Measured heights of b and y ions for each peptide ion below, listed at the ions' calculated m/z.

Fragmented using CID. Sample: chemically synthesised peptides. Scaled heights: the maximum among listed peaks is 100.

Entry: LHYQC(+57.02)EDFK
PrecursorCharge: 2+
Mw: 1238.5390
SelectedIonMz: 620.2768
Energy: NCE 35
mz: [251.150, 294.181, 409.208, 414.214, 538.251, 542.272, 563.735, 698.281, 702.303, 826.340, 831.345, 946.372, 989.403, 1093.441]
RelativeIntensity: [36, 29, 3, 13, 1, 3, 45, 8, 2, 16, 4, 51, 100, 5]
ann: ["b2", "y2", "y3", "b3", "y4", "b4", "y8^2+", "y5", "b5", "y6", "b6", "b7", "y7", "b8"]

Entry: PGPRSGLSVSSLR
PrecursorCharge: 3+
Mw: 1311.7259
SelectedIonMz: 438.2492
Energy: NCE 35
mz: [155.081, 175.119, 231.637, 248.137, 276.648, 281.171, 288.203, 324.687, 333.190, 375.235, 376.706, 381.229, 408.235, 409.740, 426.240, 462.267, 469.756, 495.267, 513.272, 531.307, 552.289, 561.336, 569.814, 579.833, 608.344, 648.367, 665.373, 752.405, 851.473]
RelativeIntensity: [3, 4, 4, 1, 2, 4, 4, 5, 17, 24, 28, 4, 5, 8, 24, 100, 7, 2, 3, 3, 5, 21, 4, 25, 42, 19, 19, 15, 4]
ann: ["b2", "y1", "y4^2+", "b5^2+", "b6^2+", "y5^2+", "y2", "y6^2+", "b7^2+", "y3", "b8^2+", "y7^2+", "b4", "y8^2+", "b9^2+", "y4", "b10^2+", "b5", "b11^2+", "y10^2+", "b6", "y5", "b12^2+", "y11^2+", "y12^2+", "y6", "b7", "b8", "b9"]

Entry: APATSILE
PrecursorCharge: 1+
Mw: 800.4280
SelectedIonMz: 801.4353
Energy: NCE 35
mz: [240.134, 261.145, 341.182, 374.229, 428.214, 461.261, 541.298, 562.308, 633.345, 654.382, 730.398]
RelativeIntensity: [1, 4, 14, 3, 12, 3, 100, 14, 3, 95, 9]
ann: ["b3", "y2", "b4", "y3", "b5", "y4", "b6", "y5", "y6", "b7", "y7"]

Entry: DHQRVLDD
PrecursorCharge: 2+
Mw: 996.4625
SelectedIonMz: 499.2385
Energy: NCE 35
mz: [249.072, 253.093, 269.130, 318.664, 362.156, 375.206, 381.152, 432.720, 441.725, 461.224, 537.253, 617.325, 636.321, 745.384, 749.405, 864.432]
RelativeIntensity: [10, 35, 3, 16, 6, 47, 7, 100, 59, 5, 7, 16, 18, 46, 19, 2]
ann: ["y2", "b2", "b4^2+", "b5^2+", "y3", "b6^2+", "b3", "b7^2+", "y7^2+", "y4", "b4", "y5", "b5", "y6", "b6", "b7"]

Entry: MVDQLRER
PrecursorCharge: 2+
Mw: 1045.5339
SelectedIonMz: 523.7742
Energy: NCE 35
mz: [175.119, 231.116, 287.177, 304.162, 346.143, 351.206, 408.720, 458.254, 460.263, 474.202, 573.347, 701.405, 743.387, 816.432, 872.429]
RelativeIntensity: [14, 7, 2, 6, 4, 100, 14, 5, 3, 3, 2, 2, 6, 4, 25]
ann: ["y1", "b2", "y4^2+", "y2", "b3", "y5^2+", "y6^2+", "y7^2+", "y3", "b4", "y4", "y5", "b6", "y6", "b7"]

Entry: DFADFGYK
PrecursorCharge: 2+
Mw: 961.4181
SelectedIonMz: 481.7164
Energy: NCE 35
mz: [263.103, 310.176, 334.140, 367.198, 424.203, 449.167, 514.266, 596.235, 629.293, 700.330, 816.320]
RelativeIntensity: [38, 2, 8, 5, 5, 3, 8, 2, 30, 100, 3]
ann: ["b2", "y2", "b3", "y3", "y7^2+", "b4", "y4", "b5", "y5", "y6", "b7"]

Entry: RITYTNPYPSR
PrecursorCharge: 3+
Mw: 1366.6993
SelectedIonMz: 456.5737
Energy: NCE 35
mz: [175.119, 180.106, 261.637, 270.192, 310.164, 318.179, 359.204, 367.185, 371.240, 375.201, 417.709, 423.727, 505.259, 522.267, 534.303, 597.301, 619.320, 635.351, 733.363, 749.394]
RelativeIntensity: [1, 1, 4, 1, 100, 7, 86, 11, 5, 10, 2, 36, 73, 13, 12, 1, 48, 11, 1, 46]
ann: ["y1", "y3^2+", "y4^2+", "b2", "y5^2+", "b5^2+", "y3", "y6^2+", "b3", "b6^2+", "y7^2+", "b7^2+", "b8^2+", "y4", "b4", "b10^2+", "y5", "b5", "y6", "b6"]

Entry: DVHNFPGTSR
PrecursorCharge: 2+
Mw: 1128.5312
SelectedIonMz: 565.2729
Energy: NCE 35
mz: [262.151, 352.162, 420.220, 458.225, 466.204, 507.759, 517.273, 613.273, 664.341, 778.384, 915.443]
RelativeIntensity: [1, 17, 2, 100, 14, 32, 45, 21, 27, 44, 3]
ann: ["y2", "b3", "y4", "y8^2+", "b4", "y9^2+", "y5", "b5", "y6", "y7", "y8"]

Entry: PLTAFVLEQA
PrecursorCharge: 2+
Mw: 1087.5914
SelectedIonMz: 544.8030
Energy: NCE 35
mz: [218.114, 347.156, 460.240, 530.297, 559.309, 629.366, 706.377, 742.450, 871.492]
RelativeIntensity: [4, 4, 75, 8, 4, 100, 1, 9, 4]
ann: ["y2", "y3", "y4", "b5", "y5", "b6", "y6", "b7", "b8"]

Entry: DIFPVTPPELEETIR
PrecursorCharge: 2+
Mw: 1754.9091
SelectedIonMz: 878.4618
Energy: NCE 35
mz: [376.187, 445.235, 473.239, 542.288, 572.308, 592.812, 673.356, 690.872, 764.406, 820.948, 986.515, 1083.568, 1184.616, 1283.684, 1380.737]
RelativeIntensity: [2, 2, 2, 12, 3, 5, 17, 100, 38, 2, 3, 66, 17, 2, 10]
ann: ["b3", "y7^2+", "b4", "y9^2+", "b5", "y10^2+", "b6", "y12^2+", "y13^2+", "y14^2+", "y8", "y9", "y10", "y11", "y12"]

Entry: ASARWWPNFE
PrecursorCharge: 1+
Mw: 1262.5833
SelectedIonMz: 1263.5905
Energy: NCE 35
mz: [386.215, 409.172, 506.225, 572.294, 692.304, 758.373, 855.426, 878.383, 969.469, 1034.484, 1105.521, 1116.537, 1192.553]
RelativeIntensity: [14, 1, 36, 16, 22, 42, 5, 4, 49, 19, 25, 100, 8]
ann: ["b4", "y3", "y4", "b5", "y5", "b6", "b7", "y6", "b8", "y7", "y8", "b9", "y9"]

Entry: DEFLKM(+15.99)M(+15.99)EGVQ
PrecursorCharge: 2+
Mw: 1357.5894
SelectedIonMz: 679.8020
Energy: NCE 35
mz: [245.077, 246.145, 303.166, 392.145, 432.209, 484.233, 505.229, 557.767, 579.244, 606.767, 622.289, 633.324, 726.280, 780.360, 854.375, 927.395, 967.459, 1056.438, 1113.459, 1114.527, 1212.527]
RelativeIntensity: [10, 4, 4, 31, 5, 2, 24, 57, 5, 29, 2, 5, 18, 6, 54, 9, 22, 23, 10, 9, 100]
ann: ["b2", "y2", "y3", "b3", "y4", "y8^2+", "b4", "y9^2+", "y5", "b10^2+", "y10^2+", "b5", "y6", "b6", "y7", "b7", "y8", "b8", "b9", "y9", "b10"]

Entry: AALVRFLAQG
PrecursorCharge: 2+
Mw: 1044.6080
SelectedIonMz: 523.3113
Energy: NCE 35
mz: [204.098, 256.166, 275.135, 355.234, 386.247, 388.219, 421.766, 452.274, 485.795, 487.793, 511.335, 535.287, 658.404, 691.389, 771.488, 790.457, 842.525, 903.541]
RelativeIntensity: [11, 6, 31, 6, 2, 4, 12, 23, 93, 7, 17, 6, 6, 18, 100, 12, 48, 5]
ann: ["y2", "b3", "y3", "b4", "b7^2+", "y4", "b8^2+", "y8^2+", "b9^2+", "y9^2+", "b5", "y5", "b6", "y6", "b7", "y7", "b8", "y8"]

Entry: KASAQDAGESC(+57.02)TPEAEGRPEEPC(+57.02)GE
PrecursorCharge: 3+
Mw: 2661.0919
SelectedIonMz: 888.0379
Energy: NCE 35
mz: [365.113, 462.165, 591.208, 603.756, 716.804, 728.804, 729.353, 752.323, 779.328, 817.303, 845.355, 858.395, 902.859, 923.405, 973.404, 1030.426, 1031.410, 1036.453, 1100.974, 1105.458, 1149.501, 1159.468, 1206.505, 1229.516, 1230.505, 1258.027, 1456.601]
RelativeIntensity: [5, 73, 5, 5, 9, 32, 36, 14, 5, 95, 9, 9, 9, 100, 5, 27, 18, 41, 5, 5, 5, 14, 27, 23, 18, 9, 9]
ann: ["y3", "y4", "y5", "b12^2+", "b14^2+", "y13^2+", "b8", "b15^2+", "y14^2+", "y7", "b17^2+", "b9", "y16^2+", "b18^2+", "y8", "y9", "y19^2+", "b20^2+", "b21^2+", "b11", "b22^2+", "y10", "b12", "b23^2+", "y11", "b24^2+", "y13"]